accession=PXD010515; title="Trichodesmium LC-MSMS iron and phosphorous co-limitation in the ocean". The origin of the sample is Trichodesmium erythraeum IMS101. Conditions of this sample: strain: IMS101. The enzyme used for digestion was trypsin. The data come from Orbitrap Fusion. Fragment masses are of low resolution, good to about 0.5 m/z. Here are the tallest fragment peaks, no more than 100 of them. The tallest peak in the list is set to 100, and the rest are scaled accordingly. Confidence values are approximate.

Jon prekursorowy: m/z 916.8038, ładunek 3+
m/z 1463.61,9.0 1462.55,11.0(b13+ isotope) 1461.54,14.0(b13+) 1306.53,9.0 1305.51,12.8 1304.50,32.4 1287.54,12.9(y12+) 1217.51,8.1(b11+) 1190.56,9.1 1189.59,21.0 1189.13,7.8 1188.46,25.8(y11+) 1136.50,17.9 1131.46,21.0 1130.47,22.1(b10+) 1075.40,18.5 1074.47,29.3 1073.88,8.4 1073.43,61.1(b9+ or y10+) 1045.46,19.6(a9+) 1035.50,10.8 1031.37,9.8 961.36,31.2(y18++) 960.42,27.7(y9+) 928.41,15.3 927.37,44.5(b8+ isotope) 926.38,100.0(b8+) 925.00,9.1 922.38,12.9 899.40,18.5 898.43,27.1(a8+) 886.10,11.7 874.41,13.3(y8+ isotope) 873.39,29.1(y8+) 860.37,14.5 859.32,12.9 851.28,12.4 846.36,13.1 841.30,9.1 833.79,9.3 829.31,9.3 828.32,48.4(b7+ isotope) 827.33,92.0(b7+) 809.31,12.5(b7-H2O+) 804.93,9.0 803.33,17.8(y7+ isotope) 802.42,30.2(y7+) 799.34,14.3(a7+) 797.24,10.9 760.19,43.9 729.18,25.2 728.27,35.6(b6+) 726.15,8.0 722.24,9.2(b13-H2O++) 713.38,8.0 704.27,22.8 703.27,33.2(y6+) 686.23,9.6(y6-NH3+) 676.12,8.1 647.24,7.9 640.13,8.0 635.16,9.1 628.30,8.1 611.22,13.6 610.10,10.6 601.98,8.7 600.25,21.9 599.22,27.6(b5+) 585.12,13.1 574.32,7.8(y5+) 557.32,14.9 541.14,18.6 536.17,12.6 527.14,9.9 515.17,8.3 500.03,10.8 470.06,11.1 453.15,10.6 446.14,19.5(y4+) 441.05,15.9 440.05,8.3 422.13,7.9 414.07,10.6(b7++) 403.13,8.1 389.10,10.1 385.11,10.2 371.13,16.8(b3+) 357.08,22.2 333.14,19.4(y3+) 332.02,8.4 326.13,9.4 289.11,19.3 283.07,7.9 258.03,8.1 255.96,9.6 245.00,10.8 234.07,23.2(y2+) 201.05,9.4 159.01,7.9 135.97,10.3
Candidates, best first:
* VRDLDEVVFGSEDVDLSAVEQLVSK, probability 0.99
Modified residues: none
Elemental formula: C119H194N30O44
Precursor error: +1.1 ppm
Intensity explained: 50%
Protein: Uncharacterized protein (Tery_5011, Q10V01)
Location: 513-537
Organism: Trichodesmium erythraeum
Observed mass: 2747.390 Da
Residues whose order the peaks leave open: V1-D3, L4-D5, F9-G10, E12-D13, D15-L16, S24-K25